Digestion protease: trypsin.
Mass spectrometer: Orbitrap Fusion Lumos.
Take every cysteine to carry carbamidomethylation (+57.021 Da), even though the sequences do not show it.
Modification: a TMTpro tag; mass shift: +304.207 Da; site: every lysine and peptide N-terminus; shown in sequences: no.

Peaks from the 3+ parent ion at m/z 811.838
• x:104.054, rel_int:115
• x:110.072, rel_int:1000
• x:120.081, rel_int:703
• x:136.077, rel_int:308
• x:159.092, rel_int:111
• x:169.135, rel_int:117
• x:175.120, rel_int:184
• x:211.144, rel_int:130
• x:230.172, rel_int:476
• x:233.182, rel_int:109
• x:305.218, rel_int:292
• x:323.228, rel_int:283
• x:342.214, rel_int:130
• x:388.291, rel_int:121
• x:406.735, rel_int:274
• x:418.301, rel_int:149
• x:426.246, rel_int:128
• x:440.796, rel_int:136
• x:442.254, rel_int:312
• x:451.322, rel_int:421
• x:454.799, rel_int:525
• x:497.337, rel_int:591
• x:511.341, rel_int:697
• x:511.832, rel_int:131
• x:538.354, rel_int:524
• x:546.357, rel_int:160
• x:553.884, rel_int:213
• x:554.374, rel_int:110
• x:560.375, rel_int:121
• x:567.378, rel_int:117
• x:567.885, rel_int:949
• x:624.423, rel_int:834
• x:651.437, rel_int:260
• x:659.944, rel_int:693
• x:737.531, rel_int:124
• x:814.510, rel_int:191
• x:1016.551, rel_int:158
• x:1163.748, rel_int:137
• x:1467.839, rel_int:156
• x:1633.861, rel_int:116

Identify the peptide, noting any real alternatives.
1. KGNIILAVSDYISK, 99%

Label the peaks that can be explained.
mz,ion
136.08,immonium Y
305.22,cleaved tag
451.32,y1
454.80,b3++
511.34,b4++
538.35,y2
567.89,b5++
624.42,b6++
651.44,y3
659.94,b7++
737.53,b1
814.51,y4
1016.55,y6

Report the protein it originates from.
Constitutive coactivator of peroxisome proliferator-activated receptor gamma (Fam120b, Q6RI63), residues 260 to 273.

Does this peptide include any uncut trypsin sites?
n = 1; after K1.

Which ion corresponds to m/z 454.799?
For m/z 454.799, the assignment is b3++: the first 3 residues (KGN), charge 2+.

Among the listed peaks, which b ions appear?
b1, b3, b4, b5, b6 and b7.